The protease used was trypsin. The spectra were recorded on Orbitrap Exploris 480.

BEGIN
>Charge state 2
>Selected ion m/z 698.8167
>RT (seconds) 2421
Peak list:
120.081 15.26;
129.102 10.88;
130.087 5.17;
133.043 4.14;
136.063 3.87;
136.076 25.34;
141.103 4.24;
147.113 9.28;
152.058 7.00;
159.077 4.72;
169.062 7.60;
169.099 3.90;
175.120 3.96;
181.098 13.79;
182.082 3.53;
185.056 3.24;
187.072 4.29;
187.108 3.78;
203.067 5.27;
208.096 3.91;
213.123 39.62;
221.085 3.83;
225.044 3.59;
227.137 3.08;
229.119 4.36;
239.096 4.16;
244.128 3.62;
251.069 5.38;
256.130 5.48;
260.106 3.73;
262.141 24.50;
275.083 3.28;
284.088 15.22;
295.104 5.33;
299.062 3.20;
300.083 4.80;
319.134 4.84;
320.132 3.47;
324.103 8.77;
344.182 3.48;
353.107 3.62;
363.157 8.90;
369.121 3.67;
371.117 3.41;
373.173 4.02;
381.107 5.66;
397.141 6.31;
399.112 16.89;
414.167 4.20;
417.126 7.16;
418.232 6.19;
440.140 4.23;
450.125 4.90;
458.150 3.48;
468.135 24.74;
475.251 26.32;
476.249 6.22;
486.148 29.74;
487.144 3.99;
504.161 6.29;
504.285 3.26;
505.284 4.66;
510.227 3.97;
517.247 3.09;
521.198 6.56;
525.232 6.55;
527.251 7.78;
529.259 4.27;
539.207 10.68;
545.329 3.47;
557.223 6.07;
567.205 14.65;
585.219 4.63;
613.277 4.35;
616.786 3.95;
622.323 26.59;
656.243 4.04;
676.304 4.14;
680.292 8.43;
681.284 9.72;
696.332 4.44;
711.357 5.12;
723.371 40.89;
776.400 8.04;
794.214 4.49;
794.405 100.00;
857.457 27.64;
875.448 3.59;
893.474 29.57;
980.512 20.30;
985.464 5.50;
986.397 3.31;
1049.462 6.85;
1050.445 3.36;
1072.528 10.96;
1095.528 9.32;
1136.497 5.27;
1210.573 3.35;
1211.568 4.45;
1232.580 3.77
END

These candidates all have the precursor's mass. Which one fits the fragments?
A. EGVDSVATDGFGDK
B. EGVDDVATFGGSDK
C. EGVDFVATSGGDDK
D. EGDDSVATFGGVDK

D, sequence EGDDSVATFGGVDK. Matched b and y ion counts: 4 for A, 4 for B, 4 for C and 14 for D.

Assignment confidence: 99%
Peak assignments:
imm F 120.081
y1-H2O 129.102
y1-NH3 130.087
y1 147.113
a2 159.077
b2-H2O 169.062
SV-H2O internal 169.099
DS-H2O internal 185.056
b2 187.072
SV internal 187.108
DS internal 203.067
y2-H2O 244.128
y2 262.141
b3-H2O 284.088
y3-NH3 344.182
DSVA internal 373.173
b4-H2O 399.112
b4 417.126
y4 418.232
y5 475.251
b5-H2O 486.148
b5 504.161
b6-H2O 585.219
y6 622.323
y7 723.371
y8-H2O 776.400
y8 794.405
y9 893.474
y10 980.512
y11 1095.528
y12 1210.573
y12 13C 1211.568